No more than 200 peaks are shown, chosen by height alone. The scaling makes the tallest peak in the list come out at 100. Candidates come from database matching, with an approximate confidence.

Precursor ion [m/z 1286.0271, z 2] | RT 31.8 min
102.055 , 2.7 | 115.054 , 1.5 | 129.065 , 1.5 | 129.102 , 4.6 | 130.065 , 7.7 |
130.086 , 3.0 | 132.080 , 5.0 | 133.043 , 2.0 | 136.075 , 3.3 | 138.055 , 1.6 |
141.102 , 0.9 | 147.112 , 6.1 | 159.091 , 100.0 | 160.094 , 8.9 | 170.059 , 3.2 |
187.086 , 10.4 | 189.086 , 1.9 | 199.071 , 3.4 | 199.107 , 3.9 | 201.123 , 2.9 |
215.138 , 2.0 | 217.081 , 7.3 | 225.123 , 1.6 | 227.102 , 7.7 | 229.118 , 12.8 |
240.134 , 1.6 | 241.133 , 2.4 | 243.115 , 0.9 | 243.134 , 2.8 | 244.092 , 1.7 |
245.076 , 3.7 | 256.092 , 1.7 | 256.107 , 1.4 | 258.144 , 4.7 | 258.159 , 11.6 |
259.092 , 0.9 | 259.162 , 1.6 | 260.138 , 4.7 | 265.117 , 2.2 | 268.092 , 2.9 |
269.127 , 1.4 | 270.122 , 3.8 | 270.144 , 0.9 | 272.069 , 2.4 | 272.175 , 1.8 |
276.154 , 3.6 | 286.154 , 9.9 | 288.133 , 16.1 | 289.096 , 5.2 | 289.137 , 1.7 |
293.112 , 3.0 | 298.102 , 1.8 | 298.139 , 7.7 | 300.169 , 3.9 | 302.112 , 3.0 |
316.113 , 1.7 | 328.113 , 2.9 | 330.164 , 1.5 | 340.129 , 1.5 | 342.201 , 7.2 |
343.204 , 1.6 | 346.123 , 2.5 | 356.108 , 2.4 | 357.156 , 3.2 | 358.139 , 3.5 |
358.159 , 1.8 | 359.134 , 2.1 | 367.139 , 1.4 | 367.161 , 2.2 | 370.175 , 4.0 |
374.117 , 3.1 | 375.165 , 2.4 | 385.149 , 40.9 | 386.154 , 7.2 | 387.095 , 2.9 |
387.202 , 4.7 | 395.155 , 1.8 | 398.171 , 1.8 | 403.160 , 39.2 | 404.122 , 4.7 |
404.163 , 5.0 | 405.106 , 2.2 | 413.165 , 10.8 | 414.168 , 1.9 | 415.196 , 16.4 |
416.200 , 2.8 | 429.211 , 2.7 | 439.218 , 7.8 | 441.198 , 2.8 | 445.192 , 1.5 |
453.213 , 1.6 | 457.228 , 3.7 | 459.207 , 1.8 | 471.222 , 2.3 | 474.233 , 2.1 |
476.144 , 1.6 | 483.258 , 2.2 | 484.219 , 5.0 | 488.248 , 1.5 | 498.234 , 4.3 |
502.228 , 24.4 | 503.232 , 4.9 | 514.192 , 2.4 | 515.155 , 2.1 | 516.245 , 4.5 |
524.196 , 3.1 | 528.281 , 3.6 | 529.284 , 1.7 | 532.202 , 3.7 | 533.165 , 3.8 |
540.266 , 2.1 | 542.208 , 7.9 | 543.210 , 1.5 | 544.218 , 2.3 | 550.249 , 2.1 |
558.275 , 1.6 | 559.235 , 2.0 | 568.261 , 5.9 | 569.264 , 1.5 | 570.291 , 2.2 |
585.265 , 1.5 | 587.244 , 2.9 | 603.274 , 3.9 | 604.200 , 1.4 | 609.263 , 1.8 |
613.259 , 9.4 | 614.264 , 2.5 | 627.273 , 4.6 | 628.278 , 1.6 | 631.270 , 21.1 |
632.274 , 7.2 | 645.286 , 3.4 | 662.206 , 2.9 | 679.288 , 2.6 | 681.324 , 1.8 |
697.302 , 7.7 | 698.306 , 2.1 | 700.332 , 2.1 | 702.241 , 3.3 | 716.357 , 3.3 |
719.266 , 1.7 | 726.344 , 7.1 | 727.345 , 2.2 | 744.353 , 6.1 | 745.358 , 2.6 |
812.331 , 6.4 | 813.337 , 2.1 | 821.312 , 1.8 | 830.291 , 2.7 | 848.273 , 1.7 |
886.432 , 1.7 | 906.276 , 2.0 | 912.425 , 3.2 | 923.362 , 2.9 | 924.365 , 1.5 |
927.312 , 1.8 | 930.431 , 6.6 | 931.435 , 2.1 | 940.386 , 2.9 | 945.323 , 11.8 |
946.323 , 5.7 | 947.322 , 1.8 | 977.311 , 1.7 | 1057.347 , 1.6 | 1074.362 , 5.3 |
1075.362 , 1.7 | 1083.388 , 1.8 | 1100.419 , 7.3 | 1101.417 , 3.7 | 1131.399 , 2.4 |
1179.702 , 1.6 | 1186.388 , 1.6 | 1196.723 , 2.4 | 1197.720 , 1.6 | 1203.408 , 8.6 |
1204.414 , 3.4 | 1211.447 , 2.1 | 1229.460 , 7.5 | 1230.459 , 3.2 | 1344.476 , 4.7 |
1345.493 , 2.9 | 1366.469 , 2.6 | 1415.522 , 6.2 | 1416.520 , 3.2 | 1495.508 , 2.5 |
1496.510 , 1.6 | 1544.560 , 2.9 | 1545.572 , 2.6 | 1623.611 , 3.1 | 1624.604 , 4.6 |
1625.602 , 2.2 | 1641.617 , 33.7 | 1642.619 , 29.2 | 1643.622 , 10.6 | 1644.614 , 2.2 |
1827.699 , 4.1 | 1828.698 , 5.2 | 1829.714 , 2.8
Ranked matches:
  DTWVELWPEADEC(cam)QDEEYEK: 99%
Calculated monoisotopic mass: 2570.0431 Da
Precursor mass error: -1.4 ppm
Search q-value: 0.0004
From protein: Complement C3 (C3, A0A9L0RG95)
Position in protein: 1698-1717
Neutral mass: 2570.040 Da
Order taken from the database: D1-T2
Annotated peaks:
- 147.112: y(1) +K
- 276.154: y(2) +E
- 439.218: y(3) +Y
- 568.261: y(4) +E
- 697.302: y(5) +E
- 812.331: y(6) +D
- 940.386: y(7) +Q
- 1100.419: y(8) +C(cam)
- 1229.460: y(9) +E
- 1344.476: y(10) +D
- 1415.522: y(11) +A
- 1544.560: y(12) +E
- 1641.617: y(13) +P
- 821.312: y(13)^2
- 1827.699: y(14) +W
- 217.081: b(2) +DT
- 403.160: b(3) +W
- 502.228: b(4) +V
- 631.270: b(5) +E
- 744.353: b(6) +L
- 930.431: b(7) +W
- 129.102: y(1)-H2O
- 130.086: y(1)-NH3
- 258.144: y(2)-H2O
- 550.249: y(4)-H2O
- 679.288: y(5)-H2O
- 923.362: y(7)-NH3
- 1083.388: y(8)-NH3
- 1211.447: y(9)-H2O
- 1623.611: y(13)-H2O
- 1624.604: y(13)-NH3
- 199.071: b(2)-H2O
- 385.149: b(3)-H2O
- 484.219: b(4)-H2O
- 613.259: b(5)-H2O
- 726.344: b(6)-H2O
- 912.425: b(7)-H2O
- 189.086: a(2)
- 375.165: a(3)
- 474.233: a(4)
- 603.274: a(5)
- 716.357: a(6)
- 199.107: int. PE-CO
- 201.123: int. VE-CO
- 215.138: int. EL-CO
- 225.123: int. EL-H2O
- 227.102: int. PE
- 229.118: int. VE
- 243.134: int. EL
- 244.092: int. QD
- 245.076: int. DE
- 258.159: int. WV-CO
- 259.092: int. EE
- 260.138: int. TW-CO
- 265.117: int. EY-CO
- 270.122: int. TW-H2O
- 272.175: int. LW-CO
- 286.154: int. WV
- 288.133: int. TW
- 289.096: int. C(cam)Q
- 293.112: int. EY
- 298.102: int. EAD-H2O
- 298.139: int. PEA
- 300.169: int. LW
- 316.113: int. EAD
- 342.201: int. VEL
- 356.108: int. DEE-H2O
- 374.117: int. DEE
- 387.095: int. DEC(cam)-H2O
- 387.202: int. TWV
- 404.122: int. C(cam)QD
- 405.106: int. DEC(cam)
- 413.165: int. PEAD
- 415.196: int. WVE
- 429.211: int. ELW
- 476.144: int. ADEC(cam)
- 516.245: int. TWVE
- 528.281: int. WVEL
- 533.165: int. DEC(cam)Q
- 542.208: int. PEADE
- 702.241: int. PEADEC(cam)
- 102.055: immonium E
- 133.043: immonium C(cam)
- 136.075: immonium Y
- 159.091: immonium W
- 160.094: immonium W M+1
- 259.162: int. WV-CO M+1
- 289.137: int. TW M+1
- 343.204: int. VEL M+1
- 386.154: b(3)-H2O M+1
- 404.163: b(3) M+1
- 414.168: int. PEAD M+1
- 416.200: int. WVE M+1
- 503.232: b(4) M+1
- 529.284: int. WVEL M+1
- 543.210: int. PEADE M+1
- 569.264: y(4) M+1
- 614.264: b(5)-H2O M+1
- 632.274: b(5) M+1
- 698.306: y(5) M+1
- 727.345: b(6)-H2O M+1
- 745.358: b(6) M+1
- 813.337: y(6) M+1
- 924.365: y(7)-NH3 M+1
- 931.435: b(7) M+1
- 1101.417: y(8) M+1
- 1230.459: y(9) M+1
- 1416.520: y(11) M+1
- 1545.572: y(12) M+1
- 1625.602: y(13)-NH3 M+1
- 1642.619: y(13) M+1
- 1643.622: y(13) M+2
- 1644.614: y(13) M+3
- 1828.698: y(14) M+1
- 1829.714: y(14) M+2

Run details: Taxonomy: Equus caballus. The sample: material: synovial fluid; extract: ProteoMiner depleted. The enzyme used for digestion was trypsin. Recorded on Q Exactive.